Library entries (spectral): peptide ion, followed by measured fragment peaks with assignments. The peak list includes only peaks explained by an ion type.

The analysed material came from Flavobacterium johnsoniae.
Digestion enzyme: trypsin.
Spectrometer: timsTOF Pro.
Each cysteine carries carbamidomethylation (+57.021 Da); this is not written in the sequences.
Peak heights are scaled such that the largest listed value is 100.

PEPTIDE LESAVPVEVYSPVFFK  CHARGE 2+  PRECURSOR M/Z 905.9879
243.131  4 b2;
258.143  5 SAV internal;
288.119  2 ESA internal;
312.154  5 b3-18;
326.169  2 PVE internal;
330.166  7 b3;
373.207  3 a4;
383.193  22 b4-18;
387.187  14 ESAV internal;
401.202  29 b4;
425.241  4 VPVE internal;
441.253  3 y3;
472.276  30 a5;
482.260  11 b5-18;
500.271  58 b5;
588.301  2 PVEVY internal;
597.327  4 b6;
637.371  10 y5;
696.394  5 b7;
724.400  8 y6;
887.470  12 y7;
924.505  5 b9;
986.529  5 y8;
1115.578  9 y9;
1214.650  2 y10;
1215.656  2 y10 isotope;
1311.699  100 y11;
1410.773  4 y12;
1810.961  11 precursor
Match probability: 0.99